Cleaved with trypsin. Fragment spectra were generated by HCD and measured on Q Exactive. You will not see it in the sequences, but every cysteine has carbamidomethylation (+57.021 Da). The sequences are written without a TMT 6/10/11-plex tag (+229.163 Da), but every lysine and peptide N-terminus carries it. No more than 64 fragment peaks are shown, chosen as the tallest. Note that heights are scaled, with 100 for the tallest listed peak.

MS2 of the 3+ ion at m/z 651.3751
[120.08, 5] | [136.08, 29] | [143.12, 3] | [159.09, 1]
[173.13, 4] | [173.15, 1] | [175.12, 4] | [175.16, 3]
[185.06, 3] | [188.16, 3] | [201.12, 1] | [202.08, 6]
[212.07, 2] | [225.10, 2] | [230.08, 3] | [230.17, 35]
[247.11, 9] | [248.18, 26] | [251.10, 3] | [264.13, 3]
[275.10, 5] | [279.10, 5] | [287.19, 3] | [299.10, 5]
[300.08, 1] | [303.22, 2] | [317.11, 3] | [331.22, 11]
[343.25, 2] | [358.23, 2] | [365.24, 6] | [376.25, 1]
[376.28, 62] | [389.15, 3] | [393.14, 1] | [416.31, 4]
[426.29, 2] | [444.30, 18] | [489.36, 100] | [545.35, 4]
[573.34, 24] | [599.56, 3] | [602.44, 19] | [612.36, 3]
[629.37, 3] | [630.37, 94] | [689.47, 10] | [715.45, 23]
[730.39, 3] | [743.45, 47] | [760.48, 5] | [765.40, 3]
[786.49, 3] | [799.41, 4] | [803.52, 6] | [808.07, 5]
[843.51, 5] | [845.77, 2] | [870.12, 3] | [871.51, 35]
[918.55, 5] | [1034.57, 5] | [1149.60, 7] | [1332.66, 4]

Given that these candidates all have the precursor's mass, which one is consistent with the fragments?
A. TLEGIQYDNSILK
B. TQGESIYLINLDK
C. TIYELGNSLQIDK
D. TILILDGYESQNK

Answer: A, TLEGIQYDNSILK. The b and y ion matches total 14 for A, 2 for B, 3 for C and 3 for D.

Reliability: very high
Peak labels: 136.08 -> immonium Y; 173.13 -> int. SI-CO; 201.12 -> int. SI; 202.08 -> int. NS; 230.08 -> int. DN; 230.17 -> tag ion; 251.10 -> int. YD-CO; 279.10 -> int. YD; 299.10 -> int. DNS-H2O; 303.22 -> a1; 317.11 -> int. DNS; 331.22 -> b1; 376.28 -> y1; 393.14 -> int. YDN; 416.31 -> a2; 426.29 -> b2-H2O; 444.30 -> b2; 489.36 -> y2; 545.35 -> a3; 573.34 -> b3; 602.44 -> y3; 612.36 -> b4-H2O; 630.37 -> b4; 689.47 -> y4; 715.45 -> a5; 743.45 -> b5; 786.49 -> y5-NH3; 803.52 -> y5; 843.51 -> a6; 871.51 -> b6; 918.55 -> y6; 1034.57 -> b7; 1149.60 -> b8; 1332.66 -> b10-H2O